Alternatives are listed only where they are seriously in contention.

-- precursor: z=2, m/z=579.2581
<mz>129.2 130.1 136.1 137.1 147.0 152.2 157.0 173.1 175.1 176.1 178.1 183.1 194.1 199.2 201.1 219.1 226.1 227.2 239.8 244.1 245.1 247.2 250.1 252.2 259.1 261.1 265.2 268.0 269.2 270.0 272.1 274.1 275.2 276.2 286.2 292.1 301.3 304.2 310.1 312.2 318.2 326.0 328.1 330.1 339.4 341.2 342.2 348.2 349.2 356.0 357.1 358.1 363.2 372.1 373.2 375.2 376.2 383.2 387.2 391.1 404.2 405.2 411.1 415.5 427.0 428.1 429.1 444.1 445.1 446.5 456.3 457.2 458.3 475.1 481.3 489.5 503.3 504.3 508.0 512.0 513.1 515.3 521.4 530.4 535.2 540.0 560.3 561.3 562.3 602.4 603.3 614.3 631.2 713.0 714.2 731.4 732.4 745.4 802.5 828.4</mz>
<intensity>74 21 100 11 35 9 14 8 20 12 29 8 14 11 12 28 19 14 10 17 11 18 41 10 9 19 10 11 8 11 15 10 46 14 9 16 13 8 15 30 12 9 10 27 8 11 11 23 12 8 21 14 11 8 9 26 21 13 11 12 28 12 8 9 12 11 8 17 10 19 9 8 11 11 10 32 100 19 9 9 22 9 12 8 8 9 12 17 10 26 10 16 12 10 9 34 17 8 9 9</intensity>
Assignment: KEAEES[+79.9663]EKK, high, 98%
PTMs: phosphorylation on S6
Precursor mass error: +0.3 ppm
Matched intensity: 16%
Bonds covered: 3 of 8
Protein match: Paired box protein Pax-3 (Pax3, P24610)
Fragment matches: 129.2 = y1-H2O, 147.0 = y1, 275.2 = y2, 312.2 = b3-NH3, 404.2 = y3, 731.4 = y6-H3PO4, 732.4 = y6-H3PO4 isotope

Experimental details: This sample is of Mus musculus origin. These spectra were measured on Orbitrap Fusion Lumos. MS2 resolution: low (0.5 m/z tolerance).